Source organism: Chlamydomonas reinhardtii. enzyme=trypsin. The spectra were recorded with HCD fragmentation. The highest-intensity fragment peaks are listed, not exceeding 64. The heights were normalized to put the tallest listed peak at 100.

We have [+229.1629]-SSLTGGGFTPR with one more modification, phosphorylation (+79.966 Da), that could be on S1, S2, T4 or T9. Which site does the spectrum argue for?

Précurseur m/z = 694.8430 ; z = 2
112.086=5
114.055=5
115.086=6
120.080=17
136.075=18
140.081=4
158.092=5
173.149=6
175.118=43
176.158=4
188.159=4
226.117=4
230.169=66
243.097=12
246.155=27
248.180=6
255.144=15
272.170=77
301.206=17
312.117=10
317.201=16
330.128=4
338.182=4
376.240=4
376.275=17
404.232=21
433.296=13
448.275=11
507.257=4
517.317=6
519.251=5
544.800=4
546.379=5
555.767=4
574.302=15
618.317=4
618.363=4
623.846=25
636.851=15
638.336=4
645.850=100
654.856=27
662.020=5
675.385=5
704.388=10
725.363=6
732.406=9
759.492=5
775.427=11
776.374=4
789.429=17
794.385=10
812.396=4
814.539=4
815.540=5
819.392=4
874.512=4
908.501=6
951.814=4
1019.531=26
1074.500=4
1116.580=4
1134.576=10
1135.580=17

A modification at T9 accounts for b(5) at 675.385, b(6) at 732.406 and b(7) at 789.429, whereas one at T4 does not. b(2) at 404.232, b(6) at 732.406 and b(7) at 789.429 can be matched with the modification on T9, but not with it on S2. The modification must be on T9, not on S1, to fit b(1) at 317.201, b(2) at 404.232 and b(7) at 789.429. Site = T9; peptide = [+229.1629]-SSLTGGGFT[+79.9663]PR.

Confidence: secure, 99%
Assignments: 175.118 -> y(1) | 272.170 -> y(2) | 317.201 -> b(1) | 404.232 -> b(2) | 517.317 -> b(3) | 618.363 -> b(4) | 675.385 -> b(5) | 732.406 -> b(6) | 789.429 -> b(7) | 158.092 -> y(1)-17 | 255.144 -> y(2)-17 | 1019.531 -> b(9)-98 | 1116.580 -> b(10)-98 | 376.240 -> a(2) | 645.850 -> precursor-98(2+) | 112.086 -> immonium R-17 | 120.080 -> immonium F | 230.169 -> intact tag